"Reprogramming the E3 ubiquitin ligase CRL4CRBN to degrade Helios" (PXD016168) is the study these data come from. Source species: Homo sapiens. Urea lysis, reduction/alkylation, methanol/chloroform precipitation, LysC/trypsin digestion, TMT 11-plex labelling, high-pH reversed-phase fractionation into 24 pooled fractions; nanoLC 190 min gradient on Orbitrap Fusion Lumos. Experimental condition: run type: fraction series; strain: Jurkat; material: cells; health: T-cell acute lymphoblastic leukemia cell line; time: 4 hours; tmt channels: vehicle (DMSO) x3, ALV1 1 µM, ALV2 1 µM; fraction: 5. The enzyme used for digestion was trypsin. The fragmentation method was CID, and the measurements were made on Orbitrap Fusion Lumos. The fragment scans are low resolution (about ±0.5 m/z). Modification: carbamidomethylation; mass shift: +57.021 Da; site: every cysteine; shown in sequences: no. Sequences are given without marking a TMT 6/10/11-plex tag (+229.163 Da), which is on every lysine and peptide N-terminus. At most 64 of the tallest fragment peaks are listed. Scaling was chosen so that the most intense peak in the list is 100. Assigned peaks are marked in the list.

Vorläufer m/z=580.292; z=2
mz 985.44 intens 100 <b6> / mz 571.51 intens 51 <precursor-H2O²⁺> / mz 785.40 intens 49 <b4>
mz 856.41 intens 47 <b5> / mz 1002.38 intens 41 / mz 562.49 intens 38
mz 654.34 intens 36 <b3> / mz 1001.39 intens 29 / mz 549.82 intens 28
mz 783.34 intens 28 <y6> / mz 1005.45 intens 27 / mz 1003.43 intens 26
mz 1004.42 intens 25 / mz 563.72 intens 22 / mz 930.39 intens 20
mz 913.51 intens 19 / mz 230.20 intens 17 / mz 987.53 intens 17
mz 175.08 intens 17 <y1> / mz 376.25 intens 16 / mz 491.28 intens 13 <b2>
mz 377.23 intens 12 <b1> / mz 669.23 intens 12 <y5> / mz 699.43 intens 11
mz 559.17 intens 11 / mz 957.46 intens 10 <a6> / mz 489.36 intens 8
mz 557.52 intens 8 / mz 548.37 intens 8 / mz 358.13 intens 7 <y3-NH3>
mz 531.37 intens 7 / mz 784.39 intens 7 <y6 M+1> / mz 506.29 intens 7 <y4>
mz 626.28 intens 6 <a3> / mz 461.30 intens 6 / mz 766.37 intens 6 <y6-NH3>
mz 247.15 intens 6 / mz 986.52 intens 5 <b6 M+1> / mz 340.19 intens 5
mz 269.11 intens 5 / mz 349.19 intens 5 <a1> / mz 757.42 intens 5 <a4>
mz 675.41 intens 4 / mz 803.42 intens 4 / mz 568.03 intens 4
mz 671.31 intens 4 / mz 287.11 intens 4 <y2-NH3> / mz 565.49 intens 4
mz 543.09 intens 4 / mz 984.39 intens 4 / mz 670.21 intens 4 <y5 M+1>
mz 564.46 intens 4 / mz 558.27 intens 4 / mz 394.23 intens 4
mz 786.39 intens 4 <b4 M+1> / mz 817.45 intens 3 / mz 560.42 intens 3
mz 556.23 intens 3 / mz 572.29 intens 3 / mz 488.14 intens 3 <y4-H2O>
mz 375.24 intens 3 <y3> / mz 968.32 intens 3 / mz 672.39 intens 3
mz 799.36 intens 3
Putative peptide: FNYMAER - 0.99
Cleavages seen: 6 of 6; Precursor neutral mass: 1158.569 Da; Stretches of unproven order: none